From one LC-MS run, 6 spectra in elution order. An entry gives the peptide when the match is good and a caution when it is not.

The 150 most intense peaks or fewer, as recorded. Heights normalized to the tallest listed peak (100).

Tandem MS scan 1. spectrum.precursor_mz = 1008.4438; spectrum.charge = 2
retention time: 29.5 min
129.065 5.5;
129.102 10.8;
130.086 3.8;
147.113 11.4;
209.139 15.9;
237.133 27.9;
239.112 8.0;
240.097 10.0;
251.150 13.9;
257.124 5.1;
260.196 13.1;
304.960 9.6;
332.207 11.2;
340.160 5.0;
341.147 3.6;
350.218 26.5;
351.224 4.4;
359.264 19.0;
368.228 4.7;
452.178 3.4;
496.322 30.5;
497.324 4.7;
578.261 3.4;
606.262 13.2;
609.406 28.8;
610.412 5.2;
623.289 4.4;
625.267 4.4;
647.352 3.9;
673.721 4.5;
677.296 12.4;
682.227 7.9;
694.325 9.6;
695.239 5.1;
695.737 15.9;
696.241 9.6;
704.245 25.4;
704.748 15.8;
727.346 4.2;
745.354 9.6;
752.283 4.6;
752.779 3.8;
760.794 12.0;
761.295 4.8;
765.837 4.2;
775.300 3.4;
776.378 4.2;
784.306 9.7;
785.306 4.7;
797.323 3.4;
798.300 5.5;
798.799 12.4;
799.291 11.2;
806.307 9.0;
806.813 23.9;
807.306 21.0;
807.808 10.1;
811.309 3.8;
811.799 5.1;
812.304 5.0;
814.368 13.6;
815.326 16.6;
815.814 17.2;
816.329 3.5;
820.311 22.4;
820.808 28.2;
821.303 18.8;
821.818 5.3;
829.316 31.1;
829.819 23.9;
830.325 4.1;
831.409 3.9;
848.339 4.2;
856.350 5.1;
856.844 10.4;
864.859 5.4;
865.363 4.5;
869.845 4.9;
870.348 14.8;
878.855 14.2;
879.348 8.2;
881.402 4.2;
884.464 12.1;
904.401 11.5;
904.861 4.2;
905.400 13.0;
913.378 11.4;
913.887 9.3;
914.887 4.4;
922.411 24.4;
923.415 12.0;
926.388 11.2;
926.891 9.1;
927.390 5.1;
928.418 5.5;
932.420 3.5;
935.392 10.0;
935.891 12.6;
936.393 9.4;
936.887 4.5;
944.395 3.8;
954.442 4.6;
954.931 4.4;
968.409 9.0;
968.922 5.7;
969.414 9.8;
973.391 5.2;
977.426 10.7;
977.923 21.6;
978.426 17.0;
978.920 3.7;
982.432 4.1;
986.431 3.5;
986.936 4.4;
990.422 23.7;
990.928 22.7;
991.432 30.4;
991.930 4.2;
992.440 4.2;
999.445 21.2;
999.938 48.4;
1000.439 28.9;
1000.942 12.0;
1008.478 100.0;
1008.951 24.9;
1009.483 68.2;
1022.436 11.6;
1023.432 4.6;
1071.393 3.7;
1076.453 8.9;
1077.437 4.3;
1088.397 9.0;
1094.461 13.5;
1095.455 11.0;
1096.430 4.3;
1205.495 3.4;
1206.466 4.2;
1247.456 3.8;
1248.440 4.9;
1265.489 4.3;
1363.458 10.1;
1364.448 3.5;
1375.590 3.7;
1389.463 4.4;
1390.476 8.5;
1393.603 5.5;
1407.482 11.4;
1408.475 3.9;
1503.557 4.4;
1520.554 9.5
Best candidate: QQTQHAVEGDC[+57.0215]DIHVLK, carrying a calcium ion in place of two protons (+37.947 Da) at an undetermined site
Confidence in the match: 90%
What each peak is:
- y_1-H2O+, 129.10
- y_1-NH3+, 130.09
- y_1+, 147.11
- int HV-CO, 209.14
- int HV, 237.13
- b_2-H2O+, 239.11
- b_2-NH3+, 240.10
- int IH, 251.15
- b_2+, 257.12
- y_2+, 260.20
- b_3-H2O+, 340.16
- b_3-NH3+, 341.15
- int IHV, 350.22
- int IHV isotope, 351.22
- y_3+, 359.26
- y_4+, 496.32
- y_4+ isotope, 497.32
- b_5-NH3+, 606.26
- y_5+, 609.41
- y_5+ isotope, 610.41
- b_5+, 623.29
- b_6-NH3+, 677.30
- b_6+, 694.33
- b_12-H2O++, 695.24
- b_12-NH3++, 695.74
- b_12-NH3++ isotope, 696.24
- b_12++, 704.25
- b_12++ isotope, 704.75
- y_6-NH3+, 745.35
- b_13-NH3++, 752.28
- b_13-NH3++ isotope, 752.78
- b_13++, 760.79
- b_13++ isotope, 761.30
- y_13++, 765.84
- b_14-H2O++, 820.31
- b_14-NH3++, 820.81
- b_14-NH3++ isotope, 821.30
- b_14++, 829.32
- b_14++ isotope, 829.82
- b_14++ 2nd isotope, 830.33
- b_15-H2O++, 869.85
- b_15-NH3++, 870.35
- b_15++, 878.86
- y_7-H2O+, 904.40
- b_8-NH3+, 905.40
- y_7+, 922.41
- y_7+ isotope, 923.42
- b_16-H2O++, 926.39
- b_16-H2O++ isotope, 926.89
- b_16-H2O++ 2nd isotope, 927.39
- b_16++, 935.39
- b_16++ isotope, 935.89
- b_16++ 2nd isotope, 936.39
- b_16++ 3rd isotope, 936.89
- precursor-H2O++, 999.45
- precursor-NH3++, 999.94
- precursor-NH3++ isotope, 1000.44
- precursor-NH3++ 2nd isotope, 1000.94
- y_9-H2O+, 1076.45
- y_9-NH3+, 1077.44
- y_9+, 1094.46
- y_9+ isotope, 1095.46
- y_10-H2O+, 1205.50
- y_10-NH3+, 1206.47
- y_12-H2O+, 1375.59
- b_12-H2O+, 1389.46
- b_12-NH3+, 1390.48
- y_12+, 1393.60
- b_12+, 1407.48
- b_12+ isotope, 1408.48
- b_13-NH3+, 1503.56
- b_13+, 1520.55

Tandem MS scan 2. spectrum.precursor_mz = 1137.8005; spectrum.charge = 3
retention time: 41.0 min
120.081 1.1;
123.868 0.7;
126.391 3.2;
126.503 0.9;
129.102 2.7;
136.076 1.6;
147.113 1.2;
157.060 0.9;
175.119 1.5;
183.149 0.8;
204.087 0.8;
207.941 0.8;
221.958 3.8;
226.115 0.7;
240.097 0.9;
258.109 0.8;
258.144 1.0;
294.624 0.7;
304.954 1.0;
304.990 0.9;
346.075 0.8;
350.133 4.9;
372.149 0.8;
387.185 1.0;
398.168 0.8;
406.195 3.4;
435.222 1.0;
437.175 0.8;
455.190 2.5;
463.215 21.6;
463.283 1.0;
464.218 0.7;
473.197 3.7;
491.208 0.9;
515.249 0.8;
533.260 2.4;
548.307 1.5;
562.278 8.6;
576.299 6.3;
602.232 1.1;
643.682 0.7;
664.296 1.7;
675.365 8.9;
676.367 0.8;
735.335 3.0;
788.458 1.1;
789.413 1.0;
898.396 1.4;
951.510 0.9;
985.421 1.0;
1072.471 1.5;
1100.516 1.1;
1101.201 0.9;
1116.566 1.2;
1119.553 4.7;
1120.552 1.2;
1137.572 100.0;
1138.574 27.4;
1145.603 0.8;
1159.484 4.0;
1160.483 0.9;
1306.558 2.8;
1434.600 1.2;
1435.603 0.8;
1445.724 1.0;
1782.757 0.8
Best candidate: TSGSGTPSGSSADSSTSSSSSSSGAFSSSYAMEQEK isolated at M+1
Confidence in the match: 90%
What each peak is:
- imm(F), 120.08
- y_1-H2O+, 129.10
- imm(Y), 136.08
- y_1+, 147.11
- y_2-H2O+, 258.14
- b_5-H2O+, 372.15
- y_3-NH3+, 387.19
- a_6+, 463.22
- a_6+ isotope, 464.22
- b_6-H2O+, 473.20
- b_6+, 491.21
- y_4-H2O+, 515.25
- y_4+, 533.26
- y_5+, 664.30
- y_6+, 735.34
- y_7+, 898.40
- y_8+, 985.42
- y_9+, 1072.47
- y_10+, 1159.48
- y_10+ isotope, 1160.48
- y_11+, 1306.56
- y_13+, 1434.60
- y_13+ isotope, 1435.60
- y_17+, 1782.76

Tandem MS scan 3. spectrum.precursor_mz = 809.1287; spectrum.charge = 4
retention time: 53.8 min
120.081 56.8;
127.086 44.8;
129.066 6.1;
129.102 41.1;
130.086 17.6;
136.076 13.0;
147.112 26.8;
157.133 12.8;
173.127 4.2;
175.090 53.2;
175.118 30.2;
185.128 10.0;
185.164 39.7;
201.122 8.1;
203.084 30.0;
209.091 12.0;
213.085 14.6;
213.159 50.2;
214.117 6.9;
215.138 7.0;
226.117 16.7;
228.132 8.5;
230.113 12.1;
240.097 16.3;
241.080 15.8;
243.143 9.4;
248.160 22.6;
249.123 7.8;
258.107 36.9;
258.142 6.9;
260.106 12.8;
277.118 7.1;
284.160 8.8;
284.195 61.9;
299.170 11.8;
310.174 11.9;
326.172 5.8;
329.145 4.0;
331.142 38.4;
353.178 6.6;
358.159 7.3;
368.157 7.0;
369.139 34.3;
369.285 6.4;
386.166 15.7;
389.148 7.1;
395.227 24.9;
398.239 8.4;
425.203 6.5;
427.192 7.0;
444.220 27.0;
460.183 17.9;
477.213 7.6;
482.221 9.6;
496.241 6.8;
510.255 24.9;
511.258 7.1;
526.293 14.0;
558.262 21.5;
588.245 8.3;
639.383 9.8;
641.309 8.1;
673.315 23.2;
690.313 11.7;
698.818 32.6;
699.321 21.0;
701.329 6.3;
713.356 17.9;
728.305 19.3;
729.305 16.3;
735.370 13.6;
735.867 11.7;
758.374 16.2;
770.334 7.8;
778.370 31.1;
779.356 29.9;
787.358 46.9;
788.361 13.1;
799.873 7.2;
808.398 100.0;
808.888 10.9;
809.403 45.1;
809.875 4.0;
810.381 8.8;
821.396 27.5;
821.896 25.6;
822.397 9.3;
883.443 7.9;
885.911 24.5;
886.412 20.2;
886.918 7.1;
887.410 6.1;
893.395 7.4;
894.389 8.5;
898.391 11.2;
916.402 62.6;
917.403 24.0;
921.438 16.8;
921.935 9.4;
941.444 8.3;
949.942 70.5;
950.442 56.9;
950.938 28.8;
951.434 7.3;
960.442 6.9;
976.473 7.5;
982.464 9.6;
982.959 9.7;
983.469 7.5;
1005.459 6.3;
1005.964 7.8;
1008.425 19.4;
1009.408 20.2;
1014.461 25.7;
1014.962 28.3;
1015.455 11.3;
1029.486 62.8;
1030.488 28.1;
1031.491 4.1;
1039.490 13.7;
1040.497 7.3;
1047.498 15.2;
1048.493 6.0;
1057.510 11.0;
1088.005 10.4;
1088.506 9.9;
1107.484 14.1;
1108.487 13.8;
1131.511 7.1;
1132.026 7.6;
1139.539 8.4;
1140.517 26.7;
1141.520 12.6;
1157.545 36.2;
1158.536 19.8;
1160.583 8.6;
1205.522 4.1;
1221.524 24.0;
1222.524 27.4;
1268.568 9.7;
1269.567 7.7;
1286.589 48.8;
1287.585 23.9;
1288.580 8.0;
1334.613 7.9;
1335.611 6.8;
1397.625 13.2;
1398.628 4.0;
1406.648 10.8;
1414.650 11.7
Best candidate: NKPSVLEDSSFEGAEGDRPEVTESINPGDR isolated at M+2
Confidence in the match: 99%
What each peak is:
- imm(F), 120.08
- y_1+, 175.12
- b_4++, 214.12
- b_2-NH3+, 226.12
- int EGA-H2O, 240.10
- b_2+, 243.14
- int EGA, 258.11
- int PSV, 284.16
- int LED, 358.16
- y_4-NH3+, 427.19
- y_4+, 444.22
- b_5+, 526.29
- y_5+, 558.26
- b_6+, 639.38
- int PSVLED, 641.31
- y_13++, 735.37
- y_13++ isotope, 735.87
- y_7+, 758.37
- b_15-NH3++, 787.36
- y_15++, 821.40
- y_15++ isotope, 821.90
- y_15++ 2nd isotope, 822.40
- b_8+, 883.44
- y_16++, 885.91
- y_16++ isotope, 886.41
- y_16++ 2nd isotope, 886.92
- y_17++, 921.44
- y_17++ isotope, 921.94
- y_18-NH3++, 941.44
- y_18++, 949.94
- y_18++ isotope, 950.44
- y_18++ 2nd isotope, 950.94
- y_18++ 3rd isotope, 951.43
- y_19-H2O++, 1005.46
- y_19-H2O++ isotope, 1005.96
- y_19++, 1014.46
- y_19++ isotope, 1014.96
- y_19++ 2nd isotope, 1015.46
- b_10-H2O+, 1039.49
- b_10-H2O+ isotope, 1040.50
- b_10+, 1057.51
- y_20++, 1088.01
- y_20++ isotope, 1088.51
- y_21++, 1131.51

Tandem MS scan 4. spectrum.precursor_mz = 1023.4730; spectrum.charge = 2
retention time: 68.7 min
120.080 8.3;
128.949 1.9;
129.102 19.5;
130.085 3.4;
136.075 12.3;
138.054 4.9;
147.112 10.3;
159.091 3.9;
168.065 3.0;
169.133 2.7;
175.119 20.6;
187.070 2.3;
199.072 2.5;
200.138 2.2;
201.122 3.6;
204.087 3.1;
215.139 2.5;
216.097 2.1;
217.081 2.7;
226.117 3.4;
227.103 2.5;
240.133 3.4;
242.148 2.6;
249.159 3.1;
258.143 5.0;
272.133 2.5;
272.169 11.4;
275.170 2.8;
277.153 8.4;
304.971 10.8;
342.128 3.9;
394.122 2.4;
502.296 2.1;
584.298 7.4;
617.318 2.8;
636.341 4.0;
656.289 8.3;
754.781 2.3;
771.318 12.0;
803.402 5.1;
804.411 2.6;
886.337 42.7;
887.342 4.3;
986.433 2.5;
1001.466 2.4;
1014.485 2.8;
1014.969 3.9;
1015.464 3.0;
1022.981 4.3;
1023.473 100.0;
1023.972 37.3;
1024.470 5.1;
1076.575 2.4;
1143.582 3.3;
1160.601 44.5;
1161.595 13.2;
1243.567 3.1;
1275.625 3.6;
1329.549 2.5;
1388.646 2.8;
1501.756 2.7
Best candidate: LYLEDDDPVQAEAYINR and a sodium ion in place of a proton (+21.982 Da), position not fixed by the fragments
Confidence in the match: 40%
What each peak is:
- imm(Y), 136.08
- y_1+, 175.12
- a_2+, 249.16
- y_2-NH3+, 272.13
- b_2+, 277.15
- y_5+, 636.34
- b_5+, 656.29
- b_6+, 771.32
- b_7+, 886.34
- b_7+ isotope, 887.34
- precursor-NH3++, 1014.97
- precursor-NH3++ isotope, 1015.46
- precursor++, 1023.47
- precursor++ isotope, 1023.97
- precursor++ 2nd isotope, 1024.47
- y_10-NH3+, 1143.58
- y_10+, 1160.60
- y_10+ isotope, 1161.60
- y_11+, 1275.63

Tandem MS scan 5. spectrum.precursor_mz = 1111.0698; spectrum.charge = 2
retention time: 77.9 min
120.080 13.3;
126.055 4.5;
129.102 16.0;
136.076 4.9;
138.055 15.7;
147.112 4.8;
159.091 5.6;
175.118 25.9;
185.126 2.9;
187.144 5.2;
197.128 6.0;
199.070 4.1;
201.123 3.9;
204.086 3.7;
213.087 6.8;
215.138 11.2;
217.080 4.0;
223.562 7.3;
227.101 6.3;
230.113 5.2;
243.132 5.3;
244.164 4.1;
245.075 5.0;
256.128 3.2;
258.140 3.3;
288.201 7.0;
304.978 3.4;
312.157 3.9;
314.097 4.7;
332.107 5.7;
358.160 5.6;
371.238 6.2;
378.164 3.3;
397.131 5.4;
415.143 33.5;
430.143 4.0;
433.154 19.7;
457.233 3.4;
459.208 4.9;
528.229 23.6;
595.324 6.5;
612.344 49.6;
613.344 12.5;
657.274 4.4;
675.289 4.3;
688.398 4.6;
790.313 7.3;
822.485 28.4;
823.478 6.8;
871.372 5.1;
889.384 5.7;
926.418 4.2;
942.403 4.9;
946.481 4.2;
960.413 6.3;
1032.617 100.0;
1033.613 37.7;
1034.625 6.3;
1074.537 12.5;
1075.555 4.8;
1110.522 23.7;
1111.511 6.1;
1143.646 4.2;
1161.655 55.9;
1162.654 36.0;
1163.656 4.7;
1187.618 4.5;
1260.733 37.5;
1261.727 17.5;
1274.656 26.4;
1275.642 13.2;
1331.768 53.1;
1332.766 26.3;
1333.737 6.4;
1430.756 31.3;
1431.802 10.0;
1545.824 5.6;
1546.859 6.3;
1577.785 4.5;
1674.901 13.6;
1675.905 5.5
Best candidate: DSETIEDVAVEPLPLPGSPVR isolated at M+1
Confidence in the match: 99%
What each peak is:
- y_1+, 175.12
- int TI-CO, 187.14
- int PV, 197.13
- int SE-H2O, 199.07
- int TI, 215.14
- int SE, 217.08
- int EP, 227.10
- int IE, 243.13
- int ED, 245.08
- b_3-H2O+, 314.10
- b_3+, 332.11
- int IED, 358.16
- y_3+, 371.24
- b_4-H2O+, 415.14
- b_4+, 433.15
- int TIED, 459.21
- b_5-H2O+, 528.23
- y_6-NH3+, 595.32
- y_6+, 612.34
- y_6+ isotope, 613.34
- b_6-H2O+, 657.27
- b_6+, 675.29
- b_7+, 790.31
- y_8+, 822.49
- b_8-H2O+, 871.37
- b_8+, 889.38
- b_9-H2O+, 942.40
- b_9+, 960.41
- y_10+, 1032.62
- y_10+ isotope, 1033.61
- y_10+ 2nd isotope, 1034.63
- y_11-H2O+, 1143.65
- y_11+, 1161.66
- y_11+ isotope, 1162.65
- y_11+ 2nd isotope, 1163.66
- y_12+, 1260.73
- y_12+ isotope, 1261.73
- y_13+, 1331.77
- y_13+ isotope, 1332.77
- y_16+, 1674.90
- y_16+ isotope, 1675.91

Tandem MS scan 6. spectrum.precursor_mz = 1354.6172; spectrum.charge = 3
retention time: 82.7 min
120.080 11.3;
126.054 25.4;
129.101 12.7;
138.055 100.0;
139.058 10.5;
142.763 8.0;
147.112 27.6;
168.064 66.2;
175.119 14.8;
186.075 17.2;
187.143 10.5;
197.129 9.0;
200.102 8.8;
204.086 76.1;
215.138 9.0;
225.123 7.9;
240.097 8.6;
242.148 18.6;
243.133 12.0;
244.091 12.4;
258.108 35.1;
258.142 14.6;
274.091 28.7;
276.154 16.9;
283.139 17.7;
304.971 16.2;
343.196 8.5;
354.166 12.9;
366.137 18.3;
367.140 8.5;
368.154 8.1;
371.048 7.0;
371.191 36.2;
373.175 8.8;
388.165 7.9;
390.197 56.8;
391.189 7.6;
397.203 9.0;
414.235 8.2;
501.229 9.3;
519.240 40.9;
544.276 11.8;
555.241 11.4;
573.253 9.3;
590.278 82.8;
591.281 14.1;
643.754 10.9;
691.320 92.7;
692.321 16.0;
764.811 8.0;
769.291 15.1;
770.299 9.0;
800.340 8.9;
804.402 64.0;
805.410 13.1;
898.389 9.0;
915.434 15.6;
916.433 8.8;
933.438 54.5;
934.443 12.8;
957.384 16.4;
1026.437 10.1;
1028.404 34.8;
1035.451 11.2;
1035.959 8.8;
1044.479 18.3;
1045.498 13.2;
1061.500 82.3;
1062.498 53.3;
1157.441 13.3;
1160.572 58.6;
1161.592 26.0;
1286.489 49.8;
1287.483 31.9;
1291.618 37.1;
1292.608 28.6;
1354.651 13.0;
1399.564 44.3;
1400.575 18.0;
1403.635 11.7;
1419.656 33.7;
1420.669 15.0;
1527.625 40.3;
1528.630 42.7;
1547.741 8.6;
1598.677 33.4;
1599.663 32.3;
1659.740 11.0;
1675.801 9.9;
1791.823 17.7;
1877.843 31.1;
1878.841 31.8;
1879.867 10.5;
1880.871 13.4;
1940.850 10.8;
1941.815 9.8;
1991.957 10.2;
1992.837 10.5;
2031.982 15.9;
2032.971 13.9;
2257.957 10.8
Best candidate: MEENQHSTAEELQATLQELSDQQQMVQELTAENEK isolated at M+2
Confidence in the match: 99%
What each peak is:
- y_1-H2O+, 129.10
- y_1+, 147.11
- int TL-CO, 187.14
- int TL-H2O, 197.13
- int QA, 200.10
- int TL, 215.14
- int EL-H2O, 225.12
- int QE-H2O, 240.10
- int LQ, 242.15
- int EL, 243.13
- int EN, 244.09
- int QE, 258.11
- y_2-H2O+, 258.14
- y_2+, 276.15
- int TLQ, 343.20
- int ELQ, 371.19
- y_3-NH3+, 373.18
- int QQM, 388.17
- y_3+, 390.20
- int LQAT, 414.24
- y_4-H2O+, 501.23
- y_4+, 519.24
- y_5-NH3+, 573.25
- y_5+, 590.28
- y_5+ isotope, 591.28
- b_11++, 643.75
- y_6+, 691.32
- y_6+ isotope, 692.32
- b_6+, 769.29
- b_6+ isotope, 770.30
- y_7+, 804.40
- y_7+ isotope, 805.41
- b_16-NH3++, 898.39
- y_8-H2O+, 915.43
- y_8-H2O+ isotope, 916.43
- y_8+, 933.44
- y_8+ isotope, 934.44
- b_8+, 957.38
- b_18-H2O++, 1026.44
- b_9+, 1028.40
- b_18++, 1035.45
- b_18++ isotope, 1035.96
- y_9-NH3+, 1044.48
- y_9+, 1061.50
- y_9+ isotope, 1062.50
- b_10+, 1157.44
- y_10+, 1160.57
- b_11+, 1286.49
- b_11+ isotope, 1287.48
- y_11+, 1291.62
- b_12+, 1399.56
- b_12+ isotope, 1400.58
- y_12+, 1419.66
- y_12+ isotope, 1420.67
- b_13+, 1527.63
- b_13+ isotope, 1528.63
- y_13+, 1547.74
- b_14+, 1598.68
- y_14+, 1675.80
- y_16+, 1877.84
- y_16+ isotope, 1878.84
- b_17+, 1940.85

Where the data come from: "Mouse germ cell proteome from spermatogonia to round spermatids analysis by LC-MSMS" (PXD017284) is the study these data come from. Source species: Mus musculus. Conditions of this sample: material: male germ cells; fraction: fraction 1. Digestion of the proteins employed trypsin. Instrument used: Q Exactive HF. Fragmentation used: HCD.